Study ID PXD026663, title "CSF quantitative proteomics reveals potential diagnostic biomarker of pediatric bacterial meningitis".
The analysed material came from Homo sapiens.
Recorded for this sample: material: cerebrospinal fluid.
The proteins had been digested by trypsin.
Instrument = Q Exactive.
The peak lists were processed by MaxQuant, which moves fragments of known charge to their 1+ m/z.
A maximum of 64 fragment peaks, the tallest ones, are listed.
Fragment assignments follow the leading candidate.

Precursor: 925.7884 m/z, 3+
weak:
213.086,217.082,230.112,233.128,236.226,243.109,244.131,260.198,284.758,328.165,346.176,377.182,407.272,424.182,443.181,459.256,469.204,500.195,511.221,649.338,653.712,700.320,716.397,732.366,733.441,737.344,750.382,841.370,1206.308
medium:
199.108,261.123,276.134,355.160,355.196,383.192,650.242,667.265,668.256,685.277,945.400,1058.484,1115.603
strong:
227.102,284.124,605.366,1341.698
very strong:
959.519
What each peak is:
* 260.20 = y2 +LK
* 407.27 = y3 +F
* 605.37 = y5 +PT
* 959.52 = y8 +PEQ
* 1115.60 = y10 +GV
* 1341.70 = y12 +PE
* 243.11 = b3 +[Carbamidomethyl]-GAG
* 469.20 = b5 +PE
* 685.28 = b7 +SE
* 945.40 = b9 +PY
* 1058.48 = b10 +I
* 716.40 = y6-NH3
* 667.27 = b7-H2O
* 199.11 = internal TP
* 217.08 = internal ES
* 227.10 = internal PE
* 230.11 = internal QT
* 233.13 = internal PY-CO
* 261.12 = internal PY
* 276.13 = internal FQ
* 284.12 = internal GPE
* 328.17 = internal PTF-H2O
* 346.18 = internal PTF
* 355.16 = internal PEQ
* 377.18 = internal FQT
* 383.19 = internal PEGV
* 443.18 = internal PESE
* 459.26 = internal PTFL
* 649.34 = internal PYIFQ
* 750.38 = internal PYIFQT
Candidate: [Carbamidomethyl]-GAGPESEPYIFQTPEGVPEQPTFLK
Assignment confidence: very weak
Neutral mass: 2774.343 Da